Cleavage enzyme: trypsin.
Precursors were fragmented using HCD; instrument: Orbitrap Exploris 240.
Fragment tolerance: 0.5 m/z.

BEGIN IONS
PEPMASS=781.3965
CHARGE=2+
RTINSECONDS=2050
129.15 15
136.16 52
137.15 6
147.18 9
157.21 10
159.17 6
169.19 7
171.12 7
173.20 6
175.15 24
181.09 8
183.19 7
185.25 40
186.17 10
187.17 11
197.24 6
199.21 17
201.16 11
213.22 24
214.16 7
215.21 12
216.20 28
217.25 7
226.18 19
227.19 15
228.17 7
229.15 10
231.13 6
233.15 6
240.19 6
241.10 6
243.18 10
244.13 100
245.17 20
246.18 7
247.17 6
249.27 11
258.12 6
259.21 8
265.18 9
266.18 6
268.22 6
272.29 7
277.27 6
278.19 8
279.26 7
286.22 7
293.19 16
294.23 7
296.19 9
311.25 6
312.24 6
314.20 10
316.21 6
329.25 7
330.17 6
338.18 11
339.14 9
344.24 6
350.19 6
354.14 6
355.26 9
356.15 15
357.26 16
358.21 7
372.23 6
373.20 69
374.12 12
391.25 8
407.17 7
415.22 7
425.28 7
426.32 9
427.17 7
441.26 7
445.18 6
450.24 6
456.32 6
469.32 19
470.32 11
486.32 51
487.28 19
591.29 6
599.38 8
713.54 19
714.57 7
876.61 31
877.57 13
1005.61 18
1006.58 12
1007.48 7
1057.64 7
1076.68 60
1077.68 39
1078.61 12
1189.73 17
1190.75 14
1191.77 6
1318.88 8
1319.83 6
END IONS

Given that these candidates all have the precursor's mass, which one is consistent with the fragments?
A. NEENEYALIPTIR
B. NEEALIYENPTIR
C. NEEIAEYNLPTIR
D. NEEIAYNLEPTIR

NEEIAEYNLPTIR, labeled C. b and y ions that find a matching peak: 9 for A, 8 for B, 12 for C and 8 for D.

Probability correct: 0.99
Marked peaks: imm. Y (136.16); y1-H2O (157.21); y1 (175.15); a2 (216.20); b2-H2O (226.18); b2 (244.13); b3-H2O (355.26); b3-NH3 (356.15); y6 2+ (357.26); y3-NH3 (372.23); b3 (373.20); b3 13C (374.12); b4-NH3 or y4-NH3 (469.32); y4 or b4 (486.32); y5 (599.38); y6 (713.54); y6 13C (714.57); y7 (876.61); y7 13C (877.57); y8 (1005.61); y8 13C (1006.58); y9 (1076.68); y9 13C (1077.68); y10 (1189.73); y10 13C (1190.75); y11 (1318.88); y11 13C (1319.83)